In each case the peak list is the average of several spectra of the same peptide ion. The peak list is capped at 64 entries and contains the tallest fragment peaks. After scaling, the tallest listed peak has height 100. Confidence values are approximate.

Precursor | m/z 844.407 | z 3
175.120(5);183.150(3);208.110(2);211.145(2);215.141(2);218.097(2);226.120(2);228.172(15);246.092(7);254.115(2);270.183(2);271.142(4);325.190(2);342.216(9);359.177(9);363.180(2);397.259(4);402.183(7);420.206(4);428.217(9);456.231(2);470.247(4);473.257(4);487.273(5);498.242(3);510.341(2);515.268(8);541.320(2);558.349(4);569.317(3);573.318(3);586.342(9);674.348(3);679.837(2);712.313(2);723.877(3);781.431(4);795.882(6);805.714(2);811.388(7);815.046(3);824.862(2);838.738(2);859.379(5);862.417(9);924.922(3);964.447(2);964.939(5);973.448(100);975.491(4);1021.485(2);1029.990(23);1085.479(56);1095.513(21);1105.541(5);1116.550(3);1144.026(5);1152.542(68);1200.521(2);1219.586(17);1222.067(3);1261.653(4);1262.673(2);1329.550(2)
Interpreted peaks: {"175.12": "y1+", "420.21": "y3+", "712.31": "y5+", "859.38": "y6+", "1085.48": "y8+", "1329.55": "y10+", "824.86": "y12++", "924.92": "y14++", "973.45": "y15++", "1029.99": "y16++", "1095.51": "y17++", "1152.54": "y18++", "811.39": "y19+++", "228.17": "b2+", "342.22": "b3+", "473.26": "b4+", "586.34": "b5+", "723.88": "b12++", "964.45": "y15-H2O++", "964.94": "y15-NH3++", "1021.49": "y16-NH3++", "1144.03": "y18-NH3++", "211.15": "b2-NH3+", "325.19": "b3-NH3+", "456.23": "b4-NH3+", "569.32": "b5-NH3+", "558.35": "a5+", "838.74": "prec-NH3+++", "218.10": "int NM-CO", "246.09": "int NM", "359.18": "int NML", "487.27": "int KNML", "498.24": "int REDP"}
Best candidate: VKNMLPSLYREDPEFYENMR (confident)
Chemical formula: C112H171N29O34S2
Explained intensity: 76%
Organism: Escherichia coli

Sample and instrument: The sample was sourced from Escherichia coli. Peptides were fragmented with HCD.